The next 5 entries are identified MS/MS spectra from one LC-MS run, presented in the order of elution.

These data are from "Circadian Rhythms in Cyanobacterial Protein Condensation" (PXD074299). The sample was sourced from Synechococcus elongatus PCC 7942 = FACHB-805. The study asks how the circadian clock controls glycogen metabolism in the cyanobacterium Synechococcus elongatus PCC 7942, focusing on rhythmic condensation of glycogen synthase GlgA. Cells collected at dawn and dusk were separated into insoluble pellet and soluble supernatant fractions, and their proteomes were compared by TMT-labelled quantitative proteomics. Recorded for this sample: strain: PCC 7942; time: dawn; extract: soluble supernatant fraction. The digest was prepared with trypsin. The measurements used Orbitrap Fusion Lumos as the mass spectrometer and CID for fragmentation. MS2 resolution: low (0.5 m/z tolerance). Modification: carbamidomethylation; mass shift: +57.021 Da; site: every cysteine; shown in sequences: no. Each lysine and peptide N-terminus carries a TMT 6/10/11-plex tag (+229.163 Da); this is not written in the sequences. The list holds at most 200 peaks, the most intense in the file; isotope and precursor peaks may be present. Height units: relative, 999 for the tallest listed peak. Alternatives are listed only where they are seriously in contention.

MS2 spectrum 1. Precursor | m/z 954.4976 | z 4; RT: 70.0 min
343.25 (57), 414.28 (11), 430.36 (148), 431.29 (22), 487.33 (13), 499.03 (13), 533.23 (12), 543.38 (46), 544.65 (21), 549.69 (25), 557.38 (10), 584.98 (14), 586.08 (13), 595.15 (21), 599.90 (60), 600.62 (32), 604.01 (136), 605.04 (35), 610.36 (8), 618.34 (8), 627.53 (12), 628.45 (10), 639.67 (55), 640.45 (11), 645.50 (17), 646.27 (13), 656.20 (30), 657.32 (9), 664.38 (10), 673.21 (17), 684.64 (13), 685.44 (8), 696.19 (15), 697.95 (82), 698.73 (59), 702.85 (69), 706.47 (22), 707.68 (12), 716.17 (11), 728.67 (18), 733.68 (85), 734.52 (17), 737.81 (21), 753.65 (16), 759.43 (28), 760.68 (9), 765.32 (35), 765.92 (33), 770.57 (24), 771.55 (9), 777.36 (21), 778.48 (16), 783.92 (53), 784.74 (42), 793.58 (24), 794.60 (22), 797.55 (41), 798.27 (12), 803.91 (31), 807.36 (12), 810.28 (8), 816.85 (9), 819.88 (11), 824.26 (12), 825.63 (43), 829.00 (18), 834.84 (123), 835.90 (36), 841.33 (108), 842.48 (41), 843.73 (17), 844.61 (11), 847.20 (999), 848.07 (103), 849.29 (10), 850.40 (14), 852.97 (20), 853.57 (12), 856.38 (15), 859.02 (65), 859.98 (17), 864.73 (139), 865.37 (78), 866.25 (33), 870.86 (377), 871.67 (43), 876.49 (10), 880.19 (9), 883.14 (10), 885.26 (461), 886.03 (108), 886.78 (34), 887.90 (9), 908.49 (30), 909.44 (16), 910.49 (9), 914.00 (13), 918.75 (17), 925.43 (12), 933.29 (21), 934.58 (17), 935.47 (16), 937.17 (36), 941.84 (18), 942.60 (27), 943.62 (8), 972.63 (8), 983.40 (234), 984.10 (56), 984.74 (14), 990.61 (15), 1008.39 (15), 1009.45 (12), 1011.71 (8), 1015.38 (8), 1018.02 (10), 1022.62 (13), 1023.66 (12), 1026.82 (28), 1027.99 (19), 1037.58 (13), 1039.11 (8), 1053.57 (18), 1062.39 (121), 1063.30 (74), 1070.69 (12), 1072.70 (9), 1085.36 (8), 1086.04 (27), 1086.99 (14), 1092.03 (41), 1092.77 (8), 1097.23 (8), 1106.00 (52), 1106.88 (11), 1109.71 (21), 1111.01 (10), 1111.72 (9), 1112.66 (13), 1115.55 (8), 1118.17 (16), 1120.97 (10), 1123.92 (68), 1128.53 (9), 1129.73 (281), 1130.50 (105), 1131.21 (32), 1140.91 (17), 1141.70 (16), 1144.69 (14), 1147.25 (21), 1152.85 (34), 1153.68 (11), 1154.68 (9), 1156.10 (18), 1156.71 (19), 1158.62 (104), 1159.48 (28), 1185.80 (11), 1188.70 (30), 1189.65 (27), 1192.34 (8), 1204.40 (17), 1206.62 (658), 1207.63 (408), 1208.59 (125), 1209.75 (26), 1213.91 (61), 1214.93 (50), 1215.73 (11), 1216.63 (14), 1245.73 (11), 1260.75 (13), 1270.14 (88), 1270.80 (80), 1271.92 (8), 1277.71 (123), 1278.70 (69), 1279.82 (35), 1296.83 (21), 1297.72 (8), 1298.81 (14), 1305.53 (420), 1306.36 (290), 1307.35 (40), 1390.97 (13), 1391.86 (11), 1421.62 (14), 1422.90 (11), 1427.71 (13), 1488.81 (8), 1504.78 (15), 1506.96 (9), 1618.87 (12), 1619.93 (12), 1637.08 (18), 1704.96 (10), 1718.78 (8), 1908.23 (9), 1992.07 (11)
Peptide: TSDRPPITTPVATTTPVSASTNLAPSNDSYLSPAR [secure]
Modified residues: only the fixed ones
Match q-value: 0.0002
Ion assignments: 343.25 (y3 +PAR) | 430.36 (y4 +S) | 543.38 (y5 +L) | 706.47 (y6 +Y) | 793.58 (y7 +S) | 908.49 (y8 +D) | 1109.71 (y10 +SN) | 1206.62 (y11 +P) | 604.01 (y11^2) | 1277.71 (y12 +A) | 847.20 (y16^2) | 599.90 (b9^2) | 697.95 (b11^2 +PV) | 733.68 (b12^2 +A) | 834.84 (b14^2 +TT) | 885.26 (b15^2 +T) | 983.40 (b17^2 +PV) | 1026.82 (b18^2 +S) | 1062.39 (b19^2 +A) | 1270.14 (b23^2) | 1305.53 (b24^2 +A) | 1188.70 (y11-18) | 431.29 (y4 M+1) | 909.44 (y8 M+1) | 1207.63 (y11 M+1)

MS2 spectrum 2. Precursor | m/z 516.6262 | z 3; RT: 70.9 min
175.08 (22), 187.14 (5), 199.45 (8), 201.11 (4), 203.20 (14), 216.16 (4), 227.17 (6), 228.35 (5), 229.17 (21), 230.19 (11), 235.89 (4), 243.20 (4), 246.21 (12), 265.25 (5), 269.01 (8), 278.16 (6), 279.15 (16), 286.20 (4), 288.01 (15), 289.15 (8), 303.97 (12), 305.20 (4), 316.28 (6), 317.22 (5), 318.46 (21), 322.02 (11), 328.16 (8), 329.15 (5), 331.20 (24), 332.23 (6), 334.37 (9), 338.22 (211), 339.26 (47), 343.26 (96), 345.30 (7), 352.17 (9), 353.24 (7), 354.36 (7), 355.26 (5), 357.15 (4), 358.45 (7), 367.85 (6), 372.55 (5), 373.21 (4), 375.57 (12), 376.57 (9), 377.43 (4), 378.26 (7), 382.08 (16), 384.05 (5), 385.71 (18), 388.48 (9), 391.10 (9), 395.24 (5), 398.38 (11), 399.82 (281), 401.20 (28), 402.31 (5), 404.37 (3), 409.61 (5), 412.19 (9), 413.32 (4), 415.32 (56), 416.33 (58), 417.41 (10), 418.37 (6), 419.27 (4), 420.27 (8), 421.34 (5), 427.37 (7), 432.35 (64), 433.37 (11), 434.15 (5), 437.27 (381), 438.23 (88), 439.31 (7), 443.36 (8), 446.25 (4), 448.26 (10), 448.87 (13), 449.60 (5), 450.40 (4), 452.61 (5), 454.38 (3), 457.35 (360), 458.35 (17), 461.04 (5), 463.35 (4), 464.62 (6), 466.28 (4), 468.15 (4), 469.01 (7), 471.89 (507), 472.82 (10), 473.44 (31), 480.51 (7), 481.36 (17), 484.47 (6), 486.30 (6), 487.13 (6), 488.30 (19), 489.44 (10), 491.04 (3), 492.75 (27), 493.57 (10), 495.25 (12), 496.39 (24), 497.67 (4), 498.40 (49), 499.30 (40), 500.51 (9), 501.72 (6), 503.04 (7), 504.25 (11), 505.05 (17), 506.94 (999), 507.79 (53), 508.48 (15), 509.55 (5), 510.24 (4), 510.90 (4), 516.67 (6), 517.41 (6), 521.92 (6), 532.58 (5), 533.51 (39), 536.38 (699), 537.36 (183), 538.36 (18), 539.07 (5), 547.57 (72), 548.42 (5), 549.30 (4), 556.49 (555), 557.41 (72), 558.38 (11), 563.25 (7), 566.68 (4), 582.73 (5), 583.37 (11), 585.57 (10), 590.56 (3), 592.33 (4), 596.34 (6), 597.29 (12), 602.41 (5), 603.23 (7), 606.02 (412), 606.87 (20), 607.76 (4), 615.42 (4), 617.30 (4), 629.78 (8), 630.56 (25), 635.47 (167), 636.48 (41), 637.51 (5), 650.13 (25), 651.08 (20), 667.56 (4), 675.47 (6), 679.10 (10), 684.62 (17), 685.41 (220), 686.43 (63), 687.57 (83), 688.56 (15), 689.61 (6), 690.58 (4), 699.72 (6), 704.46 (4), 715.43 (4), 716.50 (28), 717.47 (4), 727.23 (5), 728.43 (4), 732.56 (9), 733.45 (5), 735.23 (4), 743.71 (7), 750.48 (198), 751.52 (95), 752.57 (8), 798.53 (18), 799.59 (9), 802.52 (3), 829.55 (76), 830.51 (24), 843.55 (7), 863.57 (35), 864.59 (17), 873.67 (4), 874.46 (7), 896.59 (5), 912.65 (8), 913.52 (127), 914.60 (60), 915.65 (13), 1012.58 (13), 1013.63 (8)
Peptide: TPEQLDVVVYR [secure]
Modified residues: only the fixed ones
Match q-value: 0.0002
Ion assignments: 175.08 (y1 +R) | 338.22 (y2 +Y) | 437.27 (y3 +V) | 536.38 (y4 +V) | 635.47 (y5 +V) | 318.46 (y5^2) | 750.48 (y6 +D) | 863.57 (y7 +L) | 432.35 (y7^2) | 496.39 (y8^2 +Q) | 331.20 (b1 +T) | 685.41 (b4 +PEQ) | 343.26 (b4^2) | 399.82 (b5^2 +L) | 913.52 (b6 +D) | 457.35 (b6^2) | 506.94 (b7^2 +V) | 556.49 (b8^2 +V) | 606.02 (b9^2 +V) | 687.57 (b10^2 +Y) | 438.23 (y3 M+1) | 537.36 (y4 M+1) | 636.48 (y5 M+1) | 686.43 (b4 M+1) | 751.52 (y6 M+1) | 864.59 (y7 M+1) | 914.60 (b6 M+1)

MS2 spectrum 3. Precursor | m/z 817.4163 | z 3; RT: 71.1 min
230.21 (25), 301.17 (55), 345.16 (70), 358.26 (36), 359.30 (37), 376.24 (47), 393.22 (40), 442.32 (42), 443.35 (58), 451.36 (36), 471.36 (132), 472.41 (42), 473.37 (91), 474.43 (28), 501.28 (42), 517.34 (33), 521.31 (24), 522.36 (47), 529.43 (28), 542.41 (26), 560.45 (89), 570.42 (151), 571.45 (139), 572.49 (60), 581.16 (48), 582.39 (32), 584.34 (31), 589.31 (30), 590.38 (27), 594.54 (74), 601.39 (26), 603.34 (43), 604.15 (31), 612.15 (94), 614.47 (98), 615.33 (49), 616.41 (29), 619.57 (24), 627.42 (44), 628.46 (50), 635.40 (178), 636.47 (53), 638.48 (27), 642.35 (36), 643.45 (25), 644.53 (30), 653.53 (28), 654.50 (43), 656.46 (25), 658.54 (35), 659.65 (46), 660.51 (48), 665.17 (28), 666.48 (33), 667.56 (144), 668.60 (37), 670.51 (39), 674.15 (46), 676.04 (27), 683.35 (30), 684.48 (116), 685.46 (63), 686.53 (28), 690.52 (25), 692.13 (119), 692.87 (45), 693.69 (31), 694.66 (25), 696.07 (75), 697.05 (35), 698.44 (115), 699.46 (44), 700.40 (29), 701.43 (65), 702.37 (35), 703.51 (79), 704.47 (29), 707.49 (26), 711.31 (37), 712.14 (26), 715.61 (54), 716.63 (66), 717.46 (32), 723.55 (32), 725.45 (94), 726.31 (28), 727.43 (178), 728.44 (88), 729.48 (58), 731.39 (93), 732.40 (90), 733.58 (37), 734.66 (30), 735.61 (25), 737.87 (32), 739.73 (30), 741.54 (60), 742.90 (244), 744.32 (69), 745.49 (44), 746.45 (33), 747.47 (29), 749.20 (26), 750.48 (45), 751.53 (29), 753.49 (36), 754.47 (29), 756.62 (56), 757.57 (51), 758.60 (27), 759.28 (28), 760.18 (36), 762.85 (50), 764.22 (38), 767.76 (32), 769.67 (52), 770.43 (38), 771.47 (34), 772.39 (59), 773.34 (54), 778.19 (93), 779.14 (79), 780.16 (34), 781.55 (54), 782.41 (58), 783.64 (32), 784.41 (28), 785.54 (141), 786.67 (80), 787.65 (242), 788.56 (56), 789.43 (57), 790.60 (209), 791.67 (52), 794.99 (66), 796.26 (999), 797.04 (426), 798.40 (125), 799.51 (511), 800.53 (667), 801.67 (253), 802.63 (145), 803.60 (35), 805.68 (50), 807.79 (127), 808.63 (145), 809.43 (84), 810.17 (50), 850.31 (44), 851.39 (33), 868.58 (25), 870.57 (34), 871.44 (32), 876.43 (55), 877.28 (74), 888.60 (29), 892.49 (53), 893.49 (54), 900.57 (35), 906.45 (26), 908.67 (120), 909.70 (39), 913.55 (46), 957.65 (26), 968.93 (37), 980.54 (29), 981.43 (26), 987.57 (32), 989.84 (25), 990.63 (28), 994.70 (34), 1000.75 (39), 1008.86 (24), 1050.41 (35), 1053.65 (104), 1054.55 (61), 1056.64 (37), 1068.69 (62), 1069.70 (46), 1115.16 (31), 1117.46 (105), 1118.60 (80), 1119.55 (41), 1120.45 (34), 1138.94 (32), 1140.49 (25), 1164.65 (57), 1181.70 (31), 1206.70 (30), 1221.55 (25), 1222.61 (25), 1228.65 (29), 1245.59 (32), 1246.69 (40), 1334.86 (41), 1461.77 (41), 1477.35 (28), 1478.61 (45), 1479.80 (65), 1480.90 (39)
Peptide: AGIVGADGPTHQGM(ox)YDIAYLR [secure]
Modified residues: oxidation on M14
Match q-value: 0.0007
Ion assignments: 451.36 (y3 +YLR) | 522.36 (y4 +A) | 635.40 (y5 +I) | 750.48 (y6 +D) | 913.55 (y7 +Y) | 1117.46 (y9 +GM(ox)) | 1245.59 (y10 +Q) | 692.13 (y11^2 +H) | 301.17 (b1 +A) | 358.26 (b2 +G) | 471.36 (b3 +I) | 570.42 (b4 +V) | 627.42 (b5 +G) | 698.44 (b6 +A) | 870.57 (b8 +DG) | 1068.69 (b10 +PT) | 667.56 (b12^2 +HQ) | 908.67 (b16^2) | 614.47 (y10-18^2) | 443.35 (a3) | 785.54 (a7) | 472.41 (b3 M+1) | 636.47 (y5 M+1) | 699.46 (b6 M+1) | 1069.70 (b10 M+1) | 1118.60 (y9 M+1)

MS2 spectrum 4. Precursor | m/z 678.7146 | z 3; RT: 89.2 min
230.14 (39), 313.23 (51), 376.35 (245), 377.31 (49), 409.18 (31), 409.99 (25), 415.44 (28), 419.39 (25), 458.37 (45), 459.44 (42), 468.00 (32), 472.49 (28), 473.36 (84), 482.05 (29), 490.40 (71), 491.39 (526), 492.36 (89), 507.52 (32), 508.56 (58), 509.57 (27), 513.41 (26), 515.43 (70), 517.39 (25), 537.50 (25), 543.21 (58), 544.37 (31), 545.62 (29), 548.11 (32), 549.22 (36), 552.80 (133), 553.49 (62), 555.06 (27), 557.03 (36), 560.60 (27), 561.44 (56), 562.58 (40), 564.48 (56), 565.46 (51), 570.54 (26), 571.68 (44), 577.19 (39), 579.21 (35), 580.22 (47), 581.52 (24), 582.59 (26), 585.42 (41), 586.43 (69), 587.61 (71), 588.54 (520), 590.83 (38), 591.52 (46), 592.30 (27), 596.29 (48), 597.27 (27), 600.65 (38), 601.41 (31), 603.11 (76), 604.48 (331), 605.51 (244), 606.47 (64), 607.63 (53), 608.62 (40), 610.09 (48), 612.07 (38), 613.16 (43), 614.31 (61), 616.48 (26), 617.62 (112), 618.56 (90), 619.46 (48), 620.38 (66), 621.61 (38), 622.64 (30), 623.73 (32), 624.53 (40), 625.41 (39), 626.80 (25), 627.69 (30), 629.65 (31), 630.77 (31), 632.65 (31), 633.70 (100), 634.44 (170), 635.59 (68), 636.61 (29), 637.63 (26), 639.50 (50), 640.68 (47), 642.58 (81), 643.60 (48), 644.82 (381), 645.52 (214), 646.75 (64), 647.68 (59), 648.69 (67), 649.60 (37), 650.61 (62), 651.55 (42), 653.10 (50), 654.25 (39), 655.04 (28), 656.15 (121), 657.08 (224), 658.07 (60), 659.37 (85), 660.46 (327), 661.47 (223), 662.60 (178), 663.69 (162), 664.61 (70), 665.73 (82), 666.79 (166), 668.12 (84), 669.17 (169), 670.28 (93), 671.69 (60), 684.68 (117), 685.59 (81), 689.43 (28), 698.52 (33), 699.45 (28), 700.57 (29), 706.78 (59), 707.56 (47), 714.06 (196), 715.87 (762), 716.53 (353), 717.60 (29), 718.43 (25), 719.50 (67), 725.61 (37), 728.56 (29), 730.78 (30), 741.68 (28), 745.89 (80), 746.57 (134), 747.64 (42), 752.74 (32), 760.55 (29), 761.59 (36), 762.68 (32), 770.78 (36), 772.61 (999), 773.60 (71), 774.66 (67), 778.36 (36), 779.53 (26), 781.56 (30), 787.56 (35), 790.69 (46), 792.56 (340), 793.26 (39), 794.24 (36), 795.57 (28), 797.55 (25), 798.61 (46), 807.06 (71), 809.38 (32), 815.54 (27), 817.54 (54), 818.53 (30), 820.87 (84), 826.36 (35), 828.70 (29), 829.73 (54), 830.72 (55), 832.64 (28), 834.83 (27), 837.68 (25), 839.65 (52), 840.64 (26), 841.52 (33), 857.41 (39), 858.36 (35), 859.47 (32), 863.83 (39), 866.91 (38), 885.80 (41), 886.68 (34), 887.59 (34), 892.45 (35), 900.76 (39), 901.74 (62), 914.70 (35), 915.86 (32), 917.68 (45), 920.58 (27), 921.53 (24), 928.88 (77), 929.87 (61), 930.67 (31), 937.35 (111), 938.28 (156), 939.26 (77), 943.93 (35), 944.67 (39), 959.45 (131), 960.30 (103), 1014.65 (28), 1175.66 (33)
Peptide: MSAQAVTDAAIAAIDK [probable]
Modified residues: only the fixed ones
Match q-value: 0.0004
Ion assignments: 376.35 (y1 +K) | 491.39 (y2 +D) | 604.48 (y3 +I) | 746.57 (y5 +AA) | 659.37 (y11^2) | 817.54 (b6) | 552.80 (b9^2 +TDA) | 1175.66 (b10 +A) | 588.54 (b10^2) | 644.82 (b11^2 +I) | 715.87 (b13^2 +AA) | 772.61 (b14^2 +I) | 473.36 (y2-18) | 377.31 (y1 M+1) | 492.36 (y2 M+1) | 747.64 (y5 M+1) | 818.53 (b6 M+1)

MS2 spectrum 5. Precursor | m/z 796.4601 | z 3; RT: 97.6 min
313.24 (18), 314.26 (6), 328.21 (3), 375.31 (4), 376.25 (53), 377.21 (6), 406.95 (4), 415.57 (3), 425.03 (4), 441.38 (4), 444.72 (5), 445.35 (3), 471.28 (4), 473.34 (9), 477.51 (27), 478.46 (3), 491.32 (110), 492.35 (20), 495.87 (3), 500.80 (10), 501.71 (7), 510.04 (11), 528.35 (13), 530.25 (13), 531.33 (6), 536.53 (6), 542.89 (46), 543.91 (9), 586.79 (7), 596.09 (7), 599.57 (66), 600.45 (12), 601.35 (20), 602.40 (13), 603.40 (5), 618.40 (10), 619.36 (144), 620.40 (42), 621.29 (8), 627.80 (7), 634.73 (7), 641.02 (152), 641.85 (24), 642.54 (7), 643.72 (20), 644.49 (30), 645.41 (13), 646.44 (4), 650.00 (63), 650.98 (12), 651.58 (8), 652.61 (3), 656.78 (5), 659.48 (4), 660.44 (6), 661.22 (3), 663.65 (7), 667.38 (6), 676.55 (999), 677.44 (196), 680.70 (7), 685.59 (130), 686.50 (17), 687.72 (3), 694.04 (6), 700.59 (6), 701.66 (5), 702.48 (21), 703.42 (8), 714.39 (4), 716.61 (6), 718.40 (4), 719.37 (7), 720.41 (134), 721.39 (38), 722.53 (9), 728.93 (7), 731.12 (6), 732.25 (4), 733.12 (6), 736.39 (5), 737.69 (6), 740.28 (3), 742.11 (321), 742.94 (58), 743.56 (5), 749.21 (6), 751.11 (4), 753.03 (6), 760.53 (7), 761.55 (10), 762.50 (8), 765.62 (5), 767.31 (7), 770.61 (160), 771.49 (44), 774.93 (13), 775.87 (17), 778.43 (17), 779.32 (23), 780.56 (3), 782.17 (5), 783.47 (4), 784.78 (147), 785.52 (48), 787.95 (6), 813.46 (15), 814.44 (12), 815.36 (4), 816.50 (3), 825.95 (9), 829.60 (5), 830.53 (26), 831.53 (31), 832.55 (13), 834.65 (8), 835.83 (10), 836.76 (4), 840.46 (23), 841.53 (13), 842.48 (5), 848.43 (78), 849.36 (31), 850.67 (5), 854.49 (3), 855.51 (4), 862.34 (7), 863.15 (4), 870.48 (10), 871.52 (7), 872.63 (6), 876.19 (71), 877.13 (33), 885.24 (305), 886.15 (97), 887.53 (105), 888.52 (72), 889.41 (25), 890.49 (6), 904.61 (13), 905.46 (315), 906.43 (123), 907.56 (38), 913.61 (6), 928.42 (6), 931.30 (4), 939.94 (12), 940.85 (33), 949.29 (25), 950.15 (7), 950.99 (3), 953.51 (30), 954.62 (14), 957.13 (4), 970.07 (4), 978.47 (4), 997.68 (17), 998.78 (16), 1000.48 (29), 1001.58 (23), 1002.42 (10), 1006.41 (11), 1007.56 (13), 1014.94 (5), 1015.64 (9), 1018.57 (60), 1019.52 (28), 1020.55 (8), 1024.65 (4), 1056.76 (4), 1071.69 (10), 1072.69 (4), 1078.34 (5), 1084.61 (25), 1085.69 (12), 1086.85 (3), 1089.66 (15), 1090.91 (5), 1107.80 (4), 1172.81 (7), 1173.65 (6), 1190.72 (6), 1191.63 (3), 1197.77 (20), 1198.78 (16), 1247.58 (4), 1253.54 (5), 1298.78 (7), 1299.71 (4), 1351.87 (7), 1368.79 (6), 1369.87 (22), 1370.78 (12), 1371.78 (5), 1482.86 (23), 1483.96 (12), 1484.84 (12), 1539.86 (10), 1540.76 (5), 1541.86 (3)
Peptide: TAEIPVLMLTALGQTQDK [secure]
Modified residues: only the fixed ones
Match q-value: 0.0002
Ion assignments: 376.25 (y1 +K) | 491.32 (y2 +D) | 619.36 (y3 +Q) | 720.41 (y4 +T) | 848.43 (y5 +Q) | 905.46 (y6 +G) | 1018.57 (y7 +L) | 644.49 (b4) | 840.46 (b6 +PV) | 953.51 (b7 +L) | 1084.61 (b8 +M) | 1197.77 (b9 +L) | 599.57 (b9^2) | 650.00 (b10^2 +T) | 1369.87 (b11 +A) | 685.59 (b11^2) | 1482.86 (b12 +L) | 742.11 (b12^2) | 770.61 (b13^2 +G) | 885.24 (b15^2 +QT) | 702.48 (y4-18) | 830.53 (y5-18) | 831.53 (y5-17) | 887.53 (y6-18) | 1000.48 (y7-18) | 641.02 (b10-18^2) | 676.55 (b11-18^2) | 876.19 (b15-18^2) | 377.21 (y1 M+1) | 492.35 (y2 M+1) | 620.40 (y3 M+1) | 645.41 (b4 M+1) | 703.42 (y4-18 M+1) | 721.39 (y4 M+1) | 832.55 (y5-17 M+1) | 841.53 (b6 M+1) | 849.36 (y5 M+1) | 906.43 (y6 M+1) | 954.62 (b7 M+1) | 1019.52 (y7 M+1) | 1085.69 (b8 M+1) | 1198.78 (b9 M+1) | 1370.78 (b11 M+1) | 1483.96 (b12 M+1)